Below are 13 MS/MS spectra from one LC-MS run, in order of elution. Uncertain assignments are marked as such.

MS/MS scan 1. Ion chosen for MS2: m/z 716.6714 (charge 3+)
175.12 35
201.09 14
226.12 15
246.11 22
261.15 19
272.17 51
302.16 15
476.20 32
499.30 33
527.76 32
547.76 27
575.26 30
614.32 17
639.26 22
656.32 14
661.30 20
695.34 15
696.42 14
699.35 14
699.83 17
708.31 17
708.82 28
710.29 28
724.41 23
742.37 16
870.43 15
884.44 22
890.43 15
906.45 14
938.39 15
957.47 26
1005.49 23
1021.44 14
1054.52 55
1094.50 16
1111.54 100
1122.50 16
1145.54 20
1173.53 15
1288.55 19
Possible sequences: {"[+57.0215]-TSTEYANNVGPSQQDNLPR": "moderate, 65%"}
Peak annotations: {"175.12": "y1", "272.17": "y2", "499.30": "y4", "614.32": "y5", "742.37": "y6", "870.43": "y7", "957.47": "y8", "1054.52": "y9", "527.76": "y9²⁺", "1111.54": "y10", "246.11": "b2", "476.20": "b4", "639.26": "b5", "710.29": "b6", "938.39": "b8", "1094.50": "y10-NH3", "547.76": "y10-NH3²⁺", "1173.53": "b11-H2O"}

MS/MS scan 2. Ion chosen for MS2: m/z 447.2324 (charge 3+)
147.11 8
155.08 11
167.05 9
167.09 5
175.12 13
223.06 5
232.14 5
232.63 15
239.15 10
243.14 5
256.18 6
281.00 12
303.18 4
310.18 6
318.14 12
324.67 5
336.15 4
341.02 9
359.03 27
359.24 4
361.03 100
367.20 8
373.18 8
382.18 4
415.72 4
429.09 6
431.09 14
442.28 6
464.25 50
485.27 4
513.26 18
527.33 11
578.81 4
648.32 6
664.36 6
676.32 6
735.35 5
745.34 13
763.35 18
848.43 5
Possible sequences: {"VRPC[+57.0215]YSLPGYK": "very strong, 99%"}
Peak annotations: {"147.11": "y1", "310.18": "y2", "367.20": "y3", "464.25": "y4", "232.63": "y4²⁺", "664.36": "y6", "256.18": "b2", "513.26": "b4", "676.32": "b5", "763.35": "b6", "382.18": "b6²⁺", "239.15": "b2-NH3", "745.34": "b6-H2O", "373.18": "b6-H2O²⁺", "648.32": "a5", "318.14": "internal PGY"}

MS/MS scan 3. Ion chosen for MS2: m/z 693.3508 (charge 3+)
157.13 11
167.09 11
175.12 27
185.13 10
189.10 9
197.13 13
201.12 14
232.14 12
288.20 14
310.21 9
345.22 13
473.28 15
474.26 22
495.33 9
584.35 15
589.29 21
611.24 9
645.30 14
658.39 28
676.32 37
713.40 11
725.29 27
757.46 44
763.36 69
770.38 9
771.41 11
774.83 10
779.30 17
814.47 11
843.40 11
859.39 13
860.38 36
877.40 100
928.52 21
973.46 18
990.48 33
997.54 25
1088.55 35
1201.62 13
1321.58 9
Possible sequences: {"[+57.0215]-KPVLYVGGGC[+57.0215]LNSSDELGR": "moderate, 65%"}
Peak annotations: {"175.12": "y1", "232.14": "y2", "345.22": "y3", "474.26": "y4", "589.29": "y5", "676.32": "y6", "763.36": "y7", "877.40": "y8", "990.48": "y9", "1321.58": "y13", "495.33": "b4", "658.39": "b5", "757.46": "b6", "814.47": "b7", "928.52": "b9", "1088.55": "b10", "859.39": "y8-H2O", "860.38": "y8-NH3", "973.46": "y9-NH3", "197.13": "internal PV", "310.21": "internal PVL", "473.28": "internal PVLY"}

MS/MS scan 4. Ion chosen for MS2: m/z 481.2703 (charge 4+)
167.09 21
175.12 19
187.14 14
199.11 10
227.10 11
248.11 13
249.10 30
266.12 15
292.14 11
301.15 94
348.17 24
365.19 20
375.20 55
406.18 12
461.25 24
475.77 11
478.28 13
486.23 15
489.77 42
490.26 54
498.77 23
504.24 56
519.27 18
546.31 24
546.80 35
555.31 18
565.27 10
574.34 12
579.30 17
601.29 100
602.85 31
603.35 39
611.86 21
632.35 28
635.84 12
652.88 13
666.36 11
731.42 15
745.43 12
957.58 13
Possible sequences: {"QHVIIPNH[+57.0215]ILVPEAER": "moderate, 70%"}
Peak annotations: {"175.12": "y1", "375.20": "y3", "504.24": "y4", "601.29": "y5", "301.15": "y5²⁺", "666.36": "y11²⁺", "266.12": "b2", "365.19": "b3", "478.28": "b4", "498.77": "b8²⁺", "555.31": "b9²⁺", "611.86": "b10²⁺", "486.23": "y4-H2O", "292.14": "y5-H2O²⁺", "248.11": "b2-H2O", "249.10": "b2-NH3", "348.17": "b3-NH3", "461.25": "b4-NH3", "574.34": "b5-NH3", "489.77": "b8-H2O²⁺", "490.26": "b8-NH3²⁺", "546.31": "b9-H2O²⁺", "546.80": "b9-NH3²⁺", "602.85": "b10-H2O²⁺", "603.35": "b10-NH3²⁺", "652.88": "b11-NH3²⁺", "199.11": "internal PE-CO", "227.10": "internal PE", "406.18": "internal PNH[+57.0215]", "519.27": "internal IPNH[+57.0215]", "632.35": "internal PNH[+57.0215]IL", "731.42": "internal PNH[+57.0215]ILV"}

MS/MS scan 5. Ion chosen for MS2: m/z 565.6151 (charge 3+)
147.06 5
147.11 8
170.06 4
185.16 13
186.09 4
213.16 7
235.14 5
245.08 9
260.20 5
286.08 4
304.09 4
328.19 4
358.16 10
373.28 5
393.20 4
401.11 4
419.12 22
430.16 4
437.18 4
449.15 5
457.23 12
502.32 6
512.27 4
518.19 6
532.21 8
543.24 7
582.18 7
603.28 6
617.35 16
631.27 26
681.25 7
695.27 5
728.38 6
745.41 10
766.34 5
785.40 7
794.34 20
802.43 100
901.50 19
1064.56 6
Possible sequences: no confident match

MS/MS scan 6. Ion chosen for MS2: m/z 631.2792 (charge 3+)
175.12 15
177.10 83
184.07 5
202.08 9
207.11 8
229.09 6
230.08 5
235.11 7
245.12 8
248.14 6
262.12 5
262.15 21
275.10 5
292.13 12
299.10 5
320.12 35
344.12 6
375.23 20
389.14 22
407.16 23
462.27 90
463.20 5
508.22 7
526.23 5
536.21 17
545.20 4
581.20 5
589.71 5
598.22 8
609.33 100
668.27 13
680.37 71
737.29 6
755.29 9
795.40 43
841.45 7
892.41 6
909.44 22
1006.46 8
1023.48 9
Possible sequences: {"[+57.0215]-FDSFNSNNNDAFSLSR": "moderate, 70%"}
Peak annotations: {"175.12": "y1", "262.15": "y2", "375.23": "y3", "462.27": "y4", "609.33": "y5", "680.37": "y6", "795.40": "y7", "909.44": "y8", "1023.48": "y9", "320.12": "b2", "407.16": "b3", "668.27": "b5", "755.29": "b6", "245.12": "y2-NH3", "892.41": "y8-NH3", "1006.46": "y9-NH3", "389.14": "b3-H2O", "536.21": "b4-H2O", "737.29": "b6-H2O", "177.10": "a1", "292.13": "a2", "184.07": "internal NS-H2O", "202.08": "internal NS", "207.11": "internal SF-CO", "229.09": "internal NN", "230.08": "internal ND", "235.11": "internal SF", "262.12": "internal FN", "344.12": "internal NND", "463.20": "internal FNSN"}

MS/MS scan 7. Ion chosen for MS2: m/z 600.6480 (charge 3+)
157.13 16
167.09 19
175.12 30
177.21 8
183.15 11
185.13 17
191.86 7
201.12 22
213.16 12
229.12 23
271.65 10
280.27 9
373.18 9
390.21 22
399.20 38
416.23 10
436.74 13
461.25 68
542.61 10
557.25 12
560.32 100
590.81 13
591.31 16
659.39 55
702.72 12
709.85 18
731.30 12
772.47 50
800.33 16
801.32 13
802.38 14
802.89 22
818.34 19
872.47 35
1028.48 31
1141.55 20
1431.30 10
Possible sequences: no confident match

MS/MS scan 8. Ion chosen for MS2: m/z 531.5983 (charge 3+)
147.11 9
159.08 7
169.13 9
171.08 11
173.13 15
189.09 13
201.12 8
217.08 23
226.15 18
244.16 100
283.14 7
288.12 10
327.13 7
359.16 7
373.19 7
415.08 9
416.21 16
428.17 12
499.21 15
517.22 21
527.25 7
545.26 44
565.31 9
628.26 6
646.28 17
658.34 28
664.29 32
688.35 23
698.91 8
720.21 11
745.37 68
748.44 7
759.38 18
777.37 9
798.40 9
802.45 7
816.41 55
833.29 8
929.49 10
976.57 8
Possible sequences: {"TDAASAFLASLED[+57.0215]PK": "moderate, 70%"}
Peak annotations: {"147.11": "y1", "244.16": "y2", "416.21": "y3", "545.26": "y4", "658.34": "y5", "745.37": "y6", "373.19": "y6²⁺", "816.41": "y7", "929.49": "y8", "217.08": "b2", "288.12": "b3", "517.22": "b6", "664.29": "b7", "777.37": "b8", "226.15": "y2-H2O", "527.25": "y4-H2O", "798.40": "y7-H2O", "428.17": "b5-H2O", "499.21": "b6-H2O", "646.28": "b7-H2O", "189.09": "a2", "159.08": "internal AS", "173.13": "internal SL-CO", "201.12": "internal SL"}

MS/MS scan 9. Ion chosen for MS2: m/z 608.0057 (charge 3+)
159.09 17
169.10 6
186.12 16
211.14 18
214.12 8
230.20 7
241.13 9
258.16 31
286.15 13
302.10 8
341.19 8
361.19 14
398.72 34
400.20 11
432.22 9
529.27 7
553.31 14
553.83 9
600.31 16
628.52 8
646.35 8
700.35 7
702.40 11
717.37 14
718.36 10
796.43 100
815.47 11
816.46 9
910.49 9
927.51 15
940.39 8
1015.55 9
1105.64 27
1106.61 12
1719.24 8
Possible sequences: {"WVNVFAPIVPVASTH[+57.0215]K": "moderate, 75%"}
Peak annotations: {"341.19": "y2", "529.27": "y4", "600.31": "y5", "796.43": "y7", "398.72": "y7²⁺", "1105.64": "y10", "553.31": "y10²⁺", "286.15": "b2", "400.20": "b3", "717.37": "b6", "927.51": "b8", "700.35": "b6-NH3", "910.49": "b8-NH3", "1106.61": "b10-NH3", "258.16": "a2", "169.10": "internal AP", "186.12": "internal VN-CO", "211.14": "internal PI", "214.12": "internal VN", "361.19": "internal NVF", "159.09": "imm(W)"}

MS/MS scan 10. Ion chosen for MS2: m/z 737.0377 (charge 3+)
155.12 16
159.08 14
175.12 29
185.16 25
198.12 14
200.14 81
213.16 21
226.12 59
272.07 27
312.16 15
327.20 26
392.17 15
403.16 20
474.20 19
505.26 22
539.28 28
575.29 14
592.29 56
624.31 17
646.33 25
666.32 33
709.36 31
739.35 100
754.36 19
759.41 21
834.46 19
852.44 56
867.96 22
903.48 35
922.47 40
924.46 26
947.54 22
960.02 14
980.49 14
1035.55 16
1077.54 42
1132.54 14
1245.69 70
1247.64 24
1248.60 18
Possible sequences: {"VLNIFEEE[+57.0215]TPQIFSLC[+57.0215]GR": "very weak, 25%", "VLNIFEE[+57.0215]ETPQIFSLC[+57.0215]GR": "very weak, 25%", "VLNIFE[+57.0215]EETPQIFSLC[+57.0215]GR": "very weak, 25%"}
Peak annotations, assuming the first: {"175.12": "y1", "392.17": "y3", "505.26": "y4", "592.29": "y5", "739.35": "y6", "852.44": "y7", "980.49": "y8", "1077.54": "y9", "539.28": "y9²⁺", "666.32": "y16³⁺", "213.16": "b2", "327.20": "b3", "1132.54": "b9", "185.16": "a2"}

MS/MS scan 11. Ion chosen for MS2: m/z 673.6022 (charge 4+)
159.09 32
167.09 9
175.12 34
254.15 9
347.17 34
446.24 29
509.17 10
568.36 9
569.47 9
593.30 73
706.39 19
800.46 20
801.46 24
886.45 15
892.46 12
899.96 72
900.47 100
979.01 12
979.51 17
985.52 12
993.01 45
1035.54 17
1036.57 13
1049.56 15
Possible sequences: {"M[+15.9949]LFAAAC[+57.0215]YSAKVTLAALGEIFEAAR via the M+1 peak": "strong, 90%"}
Peak annotations: {"175.12": "y1", "446.24": "y4", "593.30": "y5", "706.39": "y6", "892.46": "y8", "1035.54": "y19²⁺", "899.96": "b17²⁺", "993.01": "b19²⁺", "1049.56": "b20²⁺", "900.47": "b17²⁺ isotope"}

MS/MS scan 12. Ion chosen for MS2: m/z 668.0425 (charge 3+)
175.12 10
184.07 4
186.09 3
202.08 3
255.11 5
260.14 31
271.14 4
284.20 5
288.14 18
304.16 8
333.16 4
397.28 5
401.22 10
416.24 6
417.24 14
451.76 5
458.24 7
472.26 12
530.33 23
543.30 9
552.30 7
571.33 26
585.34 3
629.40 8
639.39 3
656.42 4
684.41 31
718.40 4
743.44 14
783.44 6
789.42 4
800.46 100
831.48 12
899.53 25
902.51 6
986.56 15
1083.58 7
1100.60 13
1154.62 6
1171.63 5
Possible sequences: {"[+43.0058]-MILAVLFANSVGNVLIER": "moderate, 80%"}
Peak annotations: {"175.12": "y1", "304.16": "y2", "417.24": "y3", "530.33": "y4", "629.40": "y5", "743.44": "y6", "800.46": "y7", "899.53": "y8", "986.56": "y9", "1100.60": "y10", "1171.63": "y11", "288.14": "b2", "401.22": "b3", "472.26": "b4", "571.33": "b5", "684.41": "b6", "831.48": "b7", "902.51": "b8", "783.44": "y7-NH3", "1083.58": "y10-NH3", "1154.62": "y11-NH3", "260.14": "a2", "656.42": "a6", "184.07": "internal NS-H2O", "186.09": "internal AN", "202.08": "internal NS", "271.14": "internal VGN", "284.20": "internal LAV", "333.16": "internal FAN", "397.28": "internal ILAV"}

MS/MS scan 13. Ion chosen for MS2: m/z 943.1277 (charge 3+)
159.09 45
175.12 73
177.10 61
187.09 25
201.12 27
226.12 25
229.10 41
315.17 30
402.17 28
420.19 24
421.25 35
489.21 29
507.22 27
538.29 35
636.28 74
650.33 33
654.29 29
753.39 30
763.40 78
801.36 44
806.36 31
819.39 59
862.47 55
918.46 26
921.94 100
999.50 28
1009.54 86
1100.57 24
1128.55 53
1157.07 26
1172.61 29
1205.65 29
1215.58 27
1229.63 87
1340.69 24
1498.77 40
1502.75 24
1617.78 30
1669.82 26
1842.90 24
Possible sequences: {"NSLEAWSGAQIDVDLVEATIEHIC[+57.0215]R via the M+1 peak": "weak, 50%", "NSLEAWSGAQ[+0.9840]IDVDLVEATIEHIC[+57.0215]R": "very weak, 35%"}
Peak annotations, assuming the first: {"175.12": "y1", "999.50": "y8", "1128.55": "y9", "1340.69": "y11", "1669.82": "y14", "315.17": "b3", "159.09": "imm(W)"}

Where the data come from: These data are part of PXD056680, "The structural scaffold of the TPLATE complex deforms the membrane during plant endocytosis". The sample was taken from Arabidopsis thaliana. The study determines the structure and flexibility of the plant TPLATE endocytic complex by integrative structural approaches including crosslinking mass spectrometry. Purified TPLATE complex crosslinked with DSSO in solution, reduced, alkylated, Trypsin/LysC digested; nanoLC on 50 cm μPAC C18 column, Orbitrap Fusion Lumos data-dependent acquisition with stepped HCD. enzyme=trypsin.